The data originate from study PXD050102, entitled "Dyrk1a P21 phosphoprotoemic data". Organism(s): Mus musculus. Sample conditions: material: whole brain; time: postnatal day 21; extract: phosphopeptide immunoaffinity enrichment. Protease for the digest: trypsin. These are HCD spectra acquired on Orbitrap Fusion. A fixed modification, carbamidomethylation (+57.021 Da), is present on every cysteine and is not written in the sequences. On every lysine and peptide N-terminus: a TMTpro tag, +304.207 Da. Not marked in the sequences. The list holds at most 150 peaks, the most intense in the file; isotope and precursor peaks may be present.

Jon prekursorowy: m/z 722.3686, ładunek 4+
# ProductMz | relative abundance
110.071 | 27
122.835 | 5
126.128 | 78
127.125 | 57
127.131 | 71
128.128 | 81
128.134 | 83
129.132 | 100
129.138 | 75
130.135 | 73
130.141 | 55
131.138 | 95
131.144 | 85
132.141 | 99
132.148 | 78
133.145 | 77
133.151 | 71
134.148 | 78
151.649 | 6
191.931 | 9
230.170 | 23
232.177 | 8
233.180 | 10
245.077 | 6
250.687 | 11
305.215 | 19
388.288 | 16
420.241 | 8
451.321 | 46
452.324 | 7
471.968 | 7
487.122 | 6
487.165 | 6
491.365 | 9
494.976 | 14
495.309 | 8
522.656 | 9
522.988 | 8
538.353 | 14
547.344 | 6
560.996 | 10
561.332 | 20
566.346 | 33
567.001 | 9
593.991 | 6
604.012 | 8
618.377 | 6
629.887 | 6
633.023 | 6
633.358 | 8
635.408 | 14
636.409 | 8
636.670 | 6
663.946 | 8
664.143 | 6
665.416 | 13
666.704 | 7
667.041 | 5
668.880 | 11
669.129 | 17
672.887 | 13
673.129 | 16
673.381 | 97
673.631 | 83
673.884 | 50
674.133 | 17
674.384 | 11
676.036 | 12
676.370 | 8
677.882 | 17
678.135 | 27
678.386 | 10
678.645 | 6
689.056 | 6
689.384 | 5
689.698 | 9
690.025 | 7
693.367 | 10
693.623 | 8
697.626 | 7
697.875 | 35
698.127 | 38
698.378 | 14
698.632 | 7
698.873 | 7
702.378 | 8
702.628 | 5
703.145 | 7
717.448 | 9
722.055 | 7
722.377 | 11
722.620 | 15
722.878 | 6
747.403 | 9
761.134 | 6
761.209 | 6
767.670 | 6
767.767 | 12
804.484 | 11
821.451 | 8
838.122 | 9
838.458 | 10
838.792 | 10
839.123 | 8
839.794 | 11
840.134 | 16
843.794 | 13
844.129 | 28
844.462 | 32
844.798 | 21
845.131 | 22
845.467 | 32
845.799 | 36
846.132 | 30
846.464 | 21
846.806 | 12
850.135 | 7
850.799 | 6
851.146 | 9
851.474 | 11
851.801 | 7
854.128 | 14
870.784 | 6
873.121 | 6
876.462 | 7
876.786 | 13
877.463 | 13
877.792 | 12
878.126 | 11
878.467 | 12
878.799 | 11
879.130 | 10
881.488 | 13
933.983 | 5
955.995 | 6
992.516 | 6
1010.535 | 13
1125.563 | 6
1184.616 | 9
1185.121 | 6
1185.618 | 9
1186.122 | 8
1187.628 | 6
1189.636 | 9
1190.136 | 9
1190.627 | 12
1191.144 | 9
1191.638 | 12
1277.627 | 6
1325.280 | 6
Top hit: DKKES[Phospho]T[Phospho]DESEVDK
Assignment confidence: strong
Modified residues: phosphorylation on S5 and phosphorylation on T6
Formula: C92[13C]28H202N20[15N]8O47P2
Precursor error: -0.1 ppm
Backbone bonds with an ion: 8 of 12
Protein match: Leucine-rich repeat-containing protein 7 (Lrrc7, Q80TE7)
Organism: Mus musculus
What each peak is:
126.128: reporter ion
127.125: reporter ion
127.131: reporter ion
128.128: reporter ion
128.134: reporter ion
129.132: reporter ion
129.138: reporter ion
130.135: reporter ion
130.141: reporter ion
131.138: reporter ion
131.144: reporter ion
132.141: reporter ion
132.148: reporter ion
133.145: reporter ion
133.151: reporter ion
134.148: reporter ion
305.215: whole tag
420.241: b1
451.321: y1
452.324: y1 isotope
471.968: b4 3+
566.346: y2
665.416: y3
697.875: prec-H3PO4 4+
698.127: prec-H3PO4 4+ isotope
698.378: prec-H3PO4 4+ 2nd isotope
698.632: prec-H3PO4 4+ 3rd isotope
881.488: y5
992.516: y6-H2O
1010.535: y6
1125.563: y7